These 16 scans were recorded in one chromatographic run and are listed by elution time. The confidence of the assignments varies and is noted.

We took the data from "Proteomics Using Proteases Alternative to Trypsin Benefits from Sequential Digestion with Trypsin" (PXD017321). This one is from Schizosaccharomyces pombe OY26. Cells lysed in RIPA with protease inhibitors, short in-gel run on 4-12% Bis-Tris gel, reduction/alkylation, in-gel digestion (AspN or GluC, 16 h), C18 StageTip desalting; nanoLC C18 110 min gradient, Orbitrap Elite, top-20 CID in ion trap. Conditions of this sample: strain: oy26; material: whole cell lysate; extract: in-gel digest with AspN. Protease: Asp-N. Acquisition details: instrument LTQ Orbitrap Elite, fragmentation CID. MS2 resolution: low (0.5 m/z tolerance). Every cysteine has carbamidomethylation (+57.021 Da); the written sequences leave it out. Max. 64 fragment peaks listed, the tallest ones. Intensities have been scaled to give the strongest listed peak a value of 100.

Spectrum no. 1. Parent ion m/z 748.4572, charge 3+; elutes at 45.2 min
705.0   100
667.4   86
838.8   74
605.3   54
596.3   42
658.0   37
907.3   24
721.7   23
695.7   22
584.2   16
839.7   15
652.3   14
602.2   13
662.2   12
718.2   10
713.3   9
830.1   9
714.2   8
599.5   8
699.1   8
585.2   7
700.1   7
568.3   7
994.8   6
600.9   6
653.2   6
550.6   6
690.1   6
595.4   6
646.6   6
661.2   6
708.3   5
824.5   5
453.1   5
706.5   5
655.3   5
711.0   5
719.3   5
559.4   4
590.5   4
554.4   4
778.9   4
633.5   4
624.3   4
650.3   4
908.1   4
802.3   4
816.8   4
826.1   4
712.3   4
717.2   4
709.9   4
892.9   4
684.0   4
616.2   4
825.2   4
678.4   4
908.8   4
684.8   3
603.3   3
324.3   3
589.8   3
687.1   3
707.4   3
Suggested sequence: VRGPKKHLKRVAAPHHWLL (confidence 90%)
Explained peaks: {"568.3": "y4", "605.3": "b16+++", "667.4": "b17+++", "705.0": "b18+++", "721.7": "b13++", "802.3": "y6", "838.8": "b15++", "907.3": "b16++", "994.8": "y17++"}

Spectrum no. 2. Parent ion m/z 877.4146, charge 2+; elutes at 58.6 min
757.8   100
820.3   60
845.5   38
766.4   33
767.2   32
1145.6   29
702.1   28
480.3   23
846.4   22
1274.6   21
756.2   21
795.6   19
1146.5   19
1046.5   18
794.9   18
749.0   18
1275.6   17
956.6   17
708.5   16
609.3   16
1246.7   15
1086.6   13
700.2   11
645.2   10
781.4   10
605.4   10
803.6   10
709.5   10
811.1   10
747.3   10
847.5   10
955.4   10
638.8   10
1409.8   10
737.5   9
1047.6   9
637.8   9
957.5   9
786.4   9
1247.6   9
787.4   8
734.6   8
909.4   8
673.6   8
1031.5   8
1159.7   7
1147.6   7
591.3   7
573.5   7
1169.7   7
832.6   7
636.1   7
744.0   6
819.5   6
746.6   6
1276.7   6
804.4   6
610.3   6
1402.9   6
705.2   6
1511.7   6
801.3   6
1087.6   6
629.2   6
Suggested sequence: DKTYCLQHVEKEGF (confidence 99%)
Explained peaks: {"480.3": "y4", "573.5": "b9++", "591.3": "y5-H2O", "609.3": "y5", "610.3": "y5 iso1", "702.1": "b11++", "708.5": "y6", "756.2": "y12++", "766.4": "b12++", "781.4": "b6", "794.9": "b13++", "811.1": "y13-H2O++", "820.3": "y13++", "845.5": "y7", "846.4": "y7 iso1", "909.4": "b7", "1046.5": "b8", "1047.6": "b8 iso1", "1086.6": "y9", "1087.6": "y9 iso1", "1145.6": "b9", "1146.5": "b9 iso1", "1246.7": "y10", "1247.6": "y10 iso1", "1274.6": "b10", "1275.6": "b10 iso1", "1402.9": "b11", "1409.8": "y11"}

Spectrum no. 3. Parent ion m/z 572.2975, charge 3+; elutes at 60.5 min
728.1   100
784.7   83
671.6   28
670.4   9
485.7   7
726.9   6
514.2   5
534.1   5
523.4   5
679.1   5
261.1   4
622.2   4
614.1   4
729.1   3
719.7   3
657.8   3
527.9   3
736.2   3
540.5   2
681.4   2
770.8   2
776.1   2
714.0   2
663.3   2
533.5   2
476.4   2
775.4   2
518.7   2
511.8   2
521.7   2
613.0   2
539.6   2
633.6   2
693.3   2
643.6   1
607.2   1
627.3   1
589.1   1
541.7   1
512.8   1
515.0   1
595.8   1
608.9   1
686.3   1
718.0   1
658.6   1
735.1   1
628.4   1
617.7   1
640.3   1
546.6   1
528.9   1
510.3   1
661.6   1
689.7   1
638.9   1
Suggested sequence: DPSHKVSRDYGVLIE (confidence 90%)
Explained peaks: {"261.1": "y2", "671.6": "b12++", "728.1": "b13++", "784.7": "b14++"}

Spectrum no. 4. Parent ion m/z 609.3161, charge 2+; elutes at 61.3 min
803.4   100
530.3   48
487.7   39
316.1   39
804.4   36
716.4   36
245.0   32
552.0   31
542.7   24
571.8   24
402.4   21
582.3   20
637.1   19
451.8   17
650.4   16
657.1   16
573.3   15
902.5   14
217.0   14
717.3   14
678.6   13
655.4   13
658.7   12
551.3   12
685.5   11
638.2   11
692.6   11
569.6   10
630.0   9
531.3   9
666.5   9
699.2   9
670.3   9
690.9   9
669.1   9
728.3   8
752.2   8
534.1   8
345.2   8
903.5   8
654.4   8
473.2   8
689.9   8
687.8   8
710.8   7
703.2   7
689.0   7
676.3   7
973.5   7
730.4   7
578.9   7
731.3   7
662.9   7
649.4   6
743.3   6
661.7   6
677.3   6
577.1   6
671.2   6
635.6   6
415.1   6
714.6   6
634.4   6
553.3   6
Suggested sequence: DEAVSWGKIRG (confidence 99%)
Explained peaks: {"217.0": "a2", "245.0": "b2", "316.1": "b3", "345.2": "y3", "402.4": "y7++", "415.1": "b4", "451.8": "y8++", "473.2": "y4", "487.7": "y9++", "530.3": "y5", "531.3": "y5 iso1", "552.0": "y10++", "571.8": "b10++", "670.3": "b6-H2O", "716.4": "y6", "717.3": "y6 iso1", "803.4": "y7", "804.4": "y7 iso1", "902.5": "y8", "903.5": "y8 iso1", "973.5": "y9"}

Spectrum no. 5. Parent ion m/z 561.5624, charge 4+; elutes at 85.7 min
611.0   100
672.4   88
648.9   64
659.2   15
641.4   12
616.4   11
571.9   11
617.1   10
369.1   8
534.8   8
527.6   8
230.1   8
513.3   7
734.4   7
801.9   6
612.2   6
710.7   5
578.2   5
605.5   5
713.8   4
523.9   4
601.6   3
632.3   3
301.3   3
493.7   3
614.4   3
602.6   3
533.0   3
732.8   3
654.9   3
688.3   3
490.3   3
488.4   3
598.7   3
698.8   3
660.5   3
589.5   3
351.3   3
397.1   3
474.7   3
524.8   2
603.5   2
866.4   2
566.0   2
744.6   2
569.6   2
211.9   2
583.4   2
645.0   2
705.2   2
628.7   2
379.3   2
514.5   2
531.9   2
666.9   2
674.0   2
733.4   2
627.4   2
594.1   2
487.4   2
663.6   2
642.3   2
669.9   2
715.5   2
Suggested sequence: DNALVEHFIQEFKRKQKI (confidence 99%)
Explained peaks: {"230.1": "b2", "513.3": "b5", "534.8": "y12+++", "571.9": "y13-H2O+++", "611.0": "y14+++", "648.9": "b11++", "659.2": "y10++", "672.4": "y5"}

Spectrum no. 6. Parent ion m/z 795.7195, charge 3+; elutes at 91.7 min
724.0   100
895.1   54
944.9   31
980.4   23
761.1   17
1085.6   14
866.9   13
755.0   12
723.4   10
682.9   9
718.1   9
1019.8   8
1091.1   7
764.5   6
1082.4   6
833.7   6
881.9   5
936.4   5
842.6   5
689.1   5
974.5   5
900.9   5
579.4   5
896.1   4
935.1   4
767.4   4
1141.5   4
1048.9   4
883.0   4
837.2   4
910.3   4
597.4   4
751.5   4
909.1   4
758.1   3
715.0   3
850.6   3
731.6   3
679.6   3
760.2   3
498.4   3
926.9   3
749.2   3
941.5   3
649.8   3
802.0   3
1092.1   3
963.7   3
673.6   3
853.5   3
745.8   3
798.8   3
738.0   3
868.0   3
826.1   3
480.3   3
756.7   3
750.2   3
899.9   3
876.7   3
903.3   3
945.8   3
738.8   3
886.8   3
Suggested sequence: DTPLAVGFGVNTSEHFHQVGSVS (confidence 90%)
Explained peaks: {"498.4": "b5", "597.4": "b6", "718.1": "y21-H2O+++ or y21-NH3+++", "724.0": "y21+++", "761.1": "b22+++", "866.9": "y16++", "895.1": "y17++", "944.9": "y18++", "980.4": "y19++ or y9-NH3"}

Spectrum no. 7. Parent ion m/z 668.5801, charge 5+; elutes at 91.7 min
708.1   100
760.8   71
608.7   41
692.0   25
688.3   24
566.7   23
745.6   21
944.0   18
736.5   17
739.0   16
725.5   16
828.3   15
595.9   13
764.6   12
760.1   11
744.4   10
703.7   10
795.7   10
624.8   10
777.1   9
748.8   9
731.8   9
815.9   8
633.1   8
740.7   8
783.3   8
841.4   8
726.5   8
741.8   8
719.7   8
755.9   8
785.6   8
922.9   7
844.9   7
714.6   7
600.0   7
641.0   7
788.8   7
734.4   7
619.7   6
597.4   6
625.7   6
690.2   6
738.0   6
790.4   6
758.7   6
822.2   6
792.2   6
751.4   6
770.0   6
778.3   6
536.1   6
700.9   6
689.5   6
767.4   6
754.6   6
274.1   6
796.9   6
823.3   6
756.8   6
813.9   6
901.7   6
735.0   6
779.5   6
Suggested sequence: DWPLPAKM[Oxidation]PLIGGHEGAGVVVKVGAGVTRLKIG (confidence 90%)
Explained peaks: {"274.1": "a2", "725.5": "y23+++", "748.8": "y15++", "777.1": "y16++", "795.7": "y25+++", "841.4": "y18++"}

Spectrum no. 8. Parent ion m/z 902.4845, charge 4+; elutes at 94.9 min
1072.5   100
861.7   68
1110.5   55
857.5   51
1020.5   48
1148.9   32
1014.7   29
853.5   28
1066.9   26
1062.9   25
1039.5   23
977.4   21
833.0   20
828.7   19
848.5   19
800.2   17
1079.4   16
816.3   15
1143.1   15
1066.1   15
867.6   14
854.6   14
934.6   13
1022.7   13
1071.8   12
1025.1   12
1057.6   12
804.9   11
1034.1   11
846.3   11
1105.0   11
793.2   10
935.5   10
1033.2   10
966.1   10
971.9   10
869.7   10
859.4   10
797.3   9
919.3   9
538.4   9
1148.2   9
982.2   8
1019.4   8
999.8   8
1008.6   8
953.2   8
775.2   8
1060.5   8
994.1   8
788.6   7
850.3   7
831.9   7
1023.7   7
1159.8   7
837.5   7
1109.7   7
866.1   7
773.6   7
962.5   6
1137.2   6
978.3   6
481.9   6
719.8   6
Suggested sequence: DVIHIREVLGEEGKNIKIICKIENQQGVNNF (confidence 90%)
Explained peaks: {"481.9": "b8++", "538.4": "b9++", "934.6": "b24+++ or a8", "962.5": "b8", "966.1": "b17++", "977.4": "b25+++", "1022.7": "b18++", "1057.6": "b9-H2O", "1079.4": "b19++", "1148.2": "b30+++"}

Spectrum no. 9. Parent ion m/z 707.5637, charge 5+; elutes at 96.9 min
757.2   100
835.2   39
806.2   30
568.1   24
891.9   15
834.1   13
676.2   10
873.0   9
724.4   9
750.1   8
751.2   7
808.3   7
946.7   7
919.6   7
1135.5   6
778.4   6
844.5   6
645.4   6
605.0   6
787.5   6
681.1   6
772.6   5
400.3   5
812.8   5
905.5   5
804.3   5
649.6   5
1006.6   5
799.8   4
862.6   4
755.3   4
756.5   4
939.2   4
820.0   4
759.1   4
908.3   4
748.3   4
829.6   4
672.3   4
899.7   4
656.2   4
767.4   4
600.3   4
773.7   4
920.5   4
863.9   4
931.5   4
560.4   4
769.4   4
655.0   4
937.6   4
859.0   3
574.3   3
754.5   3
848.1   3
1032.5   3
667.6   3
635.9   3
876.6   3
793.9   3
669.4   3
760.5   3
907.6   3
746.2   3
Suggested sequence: DSLQRVYGISFPDNKQMQEYKTFLAEAAKR (confidence 90%)
Explained peaks: {"568.1": "y10++", "574.3": "y5", "600.3": "b5", "645.4": "y6", "724.4": "y18+++", "806.2": "y20+++", "835.2": "y21+++", "862.6": "b7", "891.9": "y23+++", "905.5": "y8", "919.6": "b8", "920.5": "b8 iso1", "1006.6": "y9", "1032.5": "b9"}

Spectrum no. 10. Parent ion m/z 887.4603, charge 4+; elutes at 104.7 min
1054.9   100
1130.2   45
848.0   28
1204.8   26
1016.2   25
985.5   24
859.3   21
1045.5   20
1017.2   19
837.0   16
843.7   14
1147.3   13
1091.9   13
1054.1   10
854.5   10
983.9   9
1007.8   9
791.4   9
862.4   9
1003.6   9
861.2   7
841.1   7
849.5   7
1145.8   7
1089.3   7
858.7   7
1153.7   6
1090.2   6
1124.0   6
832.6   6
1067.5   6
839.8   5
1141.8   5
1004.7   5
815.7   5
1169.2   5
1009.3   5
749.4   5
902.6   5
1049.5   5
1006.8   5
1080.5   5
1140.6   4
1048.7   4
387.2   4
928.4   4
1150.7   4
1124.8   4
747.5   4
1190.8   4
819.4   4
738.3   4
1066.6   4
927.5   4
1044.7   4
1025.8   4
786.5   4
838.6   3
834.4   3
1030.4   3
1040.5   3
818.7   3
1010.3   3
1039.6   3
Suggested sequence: DGYRSAVLPANLLQAQRDYFGAHTFRVLPEAA (confidence 90%)
Explained peaks: {"387.2": "y4", "749.4": "b7", "849.5": "b16++", "862.4": "b8", "902.6": "y8", "1003.6": "y9", "1004.7": "y9 iso1", "1016.2": "y18-H2O++", "1030.4": "b10", "1066.6": "b19++", "1140.6": "y10", "1145.8": "y20++"}

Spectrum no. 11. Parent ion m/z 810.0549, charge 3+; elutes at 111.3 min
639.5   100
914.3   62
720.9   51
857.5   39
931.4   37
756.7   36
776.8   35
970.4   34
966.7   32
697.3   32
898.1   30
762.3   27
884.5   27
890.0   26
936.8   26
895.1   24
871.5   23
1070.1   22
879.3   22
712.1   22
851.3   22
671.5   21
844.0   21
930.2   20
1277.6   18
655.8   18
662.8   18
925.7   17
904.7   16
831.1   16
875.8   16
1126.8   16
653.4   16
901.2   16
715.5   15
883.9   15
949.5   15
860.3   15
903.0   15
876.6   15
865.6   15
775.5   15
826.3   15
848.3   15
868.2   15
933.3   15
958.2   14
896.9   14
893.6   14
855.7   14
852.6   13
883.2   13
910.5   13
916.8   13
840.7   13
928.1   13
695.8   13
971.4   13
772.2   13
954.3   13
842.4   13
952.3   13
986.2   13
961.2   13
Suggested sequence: DSGFEHPSEVQQVCIPQSILGT (confidence 90%)
Explained peaks: {"671.5": "b12++", "715.5": "y7", "720.9": "b13++", "857.5": "b15++ or b8", "970.4": "b17++", "1070.1": "b19++", "1126.8": "b20++"}

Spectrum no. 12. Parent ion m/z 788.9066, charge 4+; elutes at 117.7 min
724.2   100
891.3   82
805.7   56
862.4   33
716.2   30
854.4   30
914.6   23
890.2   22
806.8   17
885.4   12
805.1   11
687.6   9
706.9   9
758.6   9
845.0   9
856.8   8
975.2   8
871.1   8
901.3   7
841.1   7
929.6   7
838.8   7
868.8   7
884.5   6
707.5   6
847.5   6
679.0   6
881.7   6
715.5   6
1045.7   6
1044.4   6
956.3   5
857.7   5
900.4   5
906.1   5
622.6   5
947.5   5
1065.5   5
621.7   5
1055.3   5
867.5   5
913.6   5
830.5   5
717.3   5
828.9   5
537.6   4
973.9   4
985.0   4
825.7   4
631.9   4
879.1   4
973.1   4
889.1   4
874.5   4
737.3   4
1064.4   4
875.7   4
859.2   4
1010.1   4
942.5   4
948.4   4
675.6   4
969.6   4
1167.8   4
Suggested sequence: DATTVLSRSISELGIYPAVDPLDSKSRMM (confidence 90%)
Explained peaks: {"687.6": "b13++", "706.9": "b14-H2O++", "716.2": "b14++", "724.2": "y13++", "805.7": "y14++", "845.0": "b16-H2O++", "854.4": "y7", "862.4": "y15++", "890.2": "y16++", "914.6": "b9-NH3"}

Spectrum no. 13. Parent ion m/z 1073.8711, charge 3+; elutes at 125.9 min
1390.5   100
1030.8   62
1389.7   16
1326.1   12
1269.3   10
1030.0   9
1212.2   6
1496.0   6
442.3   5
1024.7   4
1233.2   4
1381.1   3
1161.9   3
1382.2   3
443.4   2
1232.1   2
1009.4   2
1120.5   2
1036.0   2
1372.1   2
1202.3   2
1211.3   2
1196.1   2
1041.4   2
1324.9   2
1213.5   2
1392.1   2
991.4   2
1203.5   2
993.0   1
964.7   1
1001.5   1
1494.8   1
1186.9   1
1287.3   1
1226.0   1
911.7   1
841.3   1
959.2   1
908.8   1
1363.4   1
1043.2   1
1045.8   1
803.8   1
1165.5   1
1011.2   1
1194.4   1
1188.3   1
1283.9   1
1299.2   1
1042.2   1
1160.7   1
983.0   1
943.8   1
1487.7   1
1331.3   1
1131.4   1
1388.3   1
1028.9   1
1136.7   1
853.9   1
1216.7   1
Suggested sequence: DGFGTFFSETGQGKFVPRSIYVDLEPNVI (confidence 90%)
Explained peaks: {"442.3": "y4", "1030.0": "y28-H2O+++ or y28-NH3+++", "1161.9": "b21++", "1389.7": "b25++"}

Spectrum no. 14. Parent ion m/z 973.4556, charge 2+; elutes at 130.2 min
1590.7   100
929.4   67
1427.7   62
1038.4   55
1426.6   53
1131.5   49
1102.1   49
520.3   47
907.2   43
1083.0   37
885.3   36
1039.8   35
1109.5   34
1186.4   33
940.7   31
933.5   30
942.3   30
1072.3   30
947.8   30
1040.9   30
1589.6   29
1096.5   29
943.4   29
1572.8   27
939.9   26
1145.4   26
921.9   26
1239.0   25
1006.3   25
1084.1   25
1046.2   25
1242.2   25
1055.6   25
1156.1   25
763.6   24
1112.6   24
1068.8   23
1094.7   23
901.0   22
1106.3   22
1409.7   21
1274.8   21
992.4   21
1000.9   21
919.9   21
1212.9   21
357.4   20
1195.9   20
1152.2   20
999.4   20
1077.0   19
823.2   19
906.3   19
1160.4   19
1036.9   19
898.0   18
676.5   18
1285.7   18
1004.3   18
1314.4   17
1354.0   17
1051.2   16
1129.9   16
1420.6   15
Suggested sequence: DLYGNVVMSGGTTMYPGIA (confidence 60%) / another sequence or form (confidence 40%)
Explained peaks: {"357.4": "y4", "520.3": "y5", "1409.7": "b14-NH3", "1426.6": "b14", "1589.6": "b15"}

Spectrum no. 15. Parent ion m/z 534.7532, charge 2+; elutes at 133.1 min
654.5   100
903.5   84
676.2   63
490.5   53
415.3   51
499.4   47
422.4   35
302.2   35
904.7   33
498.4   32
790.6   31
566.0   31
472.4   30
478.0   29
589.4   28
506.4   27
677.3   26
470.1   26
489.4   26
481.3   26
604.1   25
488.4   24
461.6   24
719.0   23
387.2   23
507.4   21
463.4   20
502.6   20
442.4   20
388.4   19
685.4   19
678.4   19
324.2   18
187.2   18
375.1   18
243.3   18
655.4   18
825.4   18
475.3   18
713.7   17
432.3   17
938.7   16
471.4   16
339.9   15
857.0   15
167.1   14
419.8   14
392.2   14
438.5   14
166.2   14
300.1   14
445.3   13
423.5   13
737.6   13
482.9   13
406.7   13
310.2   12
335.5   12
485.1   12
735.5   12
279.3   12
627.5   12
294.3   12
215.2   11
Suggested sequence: DADIGGFGGIF (confidence 99%)
Explained peaks: {"166.2": "y1", "187.2": "b2", "279.3": "y2", "302.2": "b3", "415.3": "b4", "472.4": "b5", "654.5": "y7", "655.4": "y7 iso1", "676.2": "b7", "677.3": "b7 iso1", "790.6": "b9", "903.5": "b10", "904.7": "b10 iso1"}

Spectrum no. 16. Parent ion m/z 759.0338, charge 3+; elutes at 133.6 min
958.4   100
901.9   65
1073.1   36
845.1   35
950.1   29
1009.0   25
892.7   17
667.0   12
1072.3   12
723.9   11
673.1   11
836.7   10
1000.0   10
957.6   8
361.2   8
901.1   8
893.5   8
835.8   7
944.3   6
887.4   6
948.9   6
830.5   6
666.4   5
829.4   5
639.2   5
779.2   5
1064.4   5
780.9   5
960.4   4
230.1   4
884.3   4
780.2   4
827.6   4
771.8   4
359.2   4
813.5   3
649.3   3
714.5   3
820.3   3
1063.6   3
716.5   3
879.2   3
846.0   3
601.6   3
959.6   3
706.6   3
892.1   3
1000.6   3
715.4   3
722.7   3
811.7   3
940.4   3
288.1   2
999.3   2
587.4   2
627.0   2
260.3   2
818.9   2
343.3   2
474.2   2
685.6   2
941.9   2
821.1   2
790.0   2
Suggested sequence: DDGAGGDNEVQRTMLELITQL (confidence 99%)
Explained peaks: {"288.1": "b3", "359.2": "b4", "361.2": "y3", "474.2": "y4", "587.4": "y5", "673.1": "y11++", "716.5": "y6", "723.9": "b14++", "829.4": "y7", "901.9": "y15++ or b17++", "950.1": "y17-H2O++", "958.4": "b18++", "1072.3": "b20++ or y20-NH3++"}